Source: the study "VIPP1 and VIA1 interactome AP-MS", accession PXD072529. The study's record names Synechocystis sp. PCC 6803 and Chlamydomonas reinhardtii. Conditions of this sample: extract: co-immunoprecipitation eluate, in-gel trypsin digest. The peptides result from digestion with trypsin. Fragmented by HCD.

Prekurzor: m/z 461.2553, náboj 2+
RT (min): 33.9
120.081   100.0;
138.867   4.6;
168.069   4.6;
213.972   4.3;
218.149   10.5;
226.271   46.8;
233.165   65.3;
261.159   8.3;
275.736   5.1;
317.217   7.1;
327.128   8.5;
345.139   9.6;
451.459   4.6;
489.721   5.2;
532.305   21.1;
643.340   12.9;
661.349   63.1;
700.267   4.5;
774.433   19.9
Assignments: y2 +AK (218.15), y3 +V (317.22), y5 +SQ (532.31), y6 +E (661.35), y7 +I (774.43), b2 +FI (261.16), y6-H2O (643.34), a2 (233.17), int(ESQ-H2O) (327.13), int(ESQ) (345.14), imm F (120.08)
ID: FIESQVAK
Chance of being right: 99%
Modifications: none
Formula: C42H68N10O13
Calculated monoisotopic mass: 920.4967 Da
Error: -0.7 ppm
Bonds covered: 5 of 7
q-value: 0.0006